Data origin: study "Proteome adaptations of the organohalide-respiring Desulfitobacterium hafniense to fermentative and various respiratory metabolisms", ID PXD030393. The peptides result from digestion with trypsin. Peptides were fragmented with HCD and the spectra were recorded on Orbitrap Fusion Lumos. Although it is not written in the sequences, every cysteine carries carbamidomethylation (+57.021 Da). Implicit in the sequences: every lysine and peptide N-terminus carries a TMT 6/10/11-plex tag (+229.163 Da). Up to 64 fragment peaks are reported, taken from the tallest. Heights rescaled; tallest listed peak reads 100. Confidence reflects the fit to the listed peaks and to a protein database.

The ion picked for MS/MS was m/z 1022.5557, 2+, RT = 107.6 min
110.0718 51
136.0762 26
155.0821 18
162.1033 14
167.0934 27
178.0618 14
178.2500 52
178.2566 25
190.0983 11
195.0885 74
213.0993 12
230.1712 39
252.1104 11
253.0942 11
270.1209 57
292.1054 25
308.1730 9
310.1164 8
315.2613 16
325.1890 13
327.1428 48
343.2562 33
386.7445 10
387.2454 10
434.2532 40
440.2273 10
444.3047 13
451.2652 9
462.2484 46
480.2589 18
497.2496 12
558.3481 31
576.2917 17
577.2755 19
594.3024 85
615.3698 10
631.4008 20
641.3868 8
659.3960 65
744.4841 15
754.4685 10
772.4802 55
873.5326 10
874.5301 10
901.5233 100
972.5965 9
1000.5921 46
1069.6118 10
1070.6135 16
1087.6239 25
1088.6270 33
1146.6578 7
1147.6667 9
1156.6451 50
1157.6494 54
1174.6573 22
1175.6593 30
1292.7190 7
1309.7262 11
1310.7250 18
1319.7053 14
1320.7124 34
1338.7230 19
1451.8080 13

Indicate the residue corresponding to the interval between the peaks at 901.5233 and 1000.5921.
The spacing comes out at 99.0688. That corresponds to valine (V), residue mass 99.0684.

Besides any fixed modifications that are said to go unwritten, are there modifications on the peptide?
No modifications to list.

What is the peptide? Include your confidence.
LTNTIEVSSYIPGIGHN
Confidence: 99%

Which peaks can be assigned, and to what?
y2	270.12
y3	327.14
y4	440.23
y5	497.25
y6	594.30
b1	343.26
b2	444.30
b3	558.35
b4	659.40
b5	772.48
b6	901.52
b7	1000.59
b8	1087.62
b9	1174.66
y2-18	252.11
y2-17	253.09
y3-17	310.12
y6-17	577.28
b4-18	641.39
b5-18	754.47
b8-18	1069.61
b9-18	1156.65
b10-18	1319.71
a1	315.26
a4	631.40
a5	744.48
a6	873.53
a7	972.60
a9	1146.66
int. PG	155.08
int. GH-28	167.09
int. GH	195.09
int. IGH	308.17
int. PGIG	325.19
int. PGIGH	462.25
Imm-H	110.07
Imm-Y	136.08
tag ion	230.17
a6 iso1	874.53
b8 iso1	1088.63
a9 iso1	1147.67
b9-18 iso1	1157.65
b9 iso1	1175.66

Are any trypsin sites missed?
No.

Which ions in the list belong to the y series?
y2, y3, y4, y5 and y6.

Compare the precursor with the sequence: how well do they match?
That is an error of +6.3 ppm, since the calculated m/z is 1022.5493.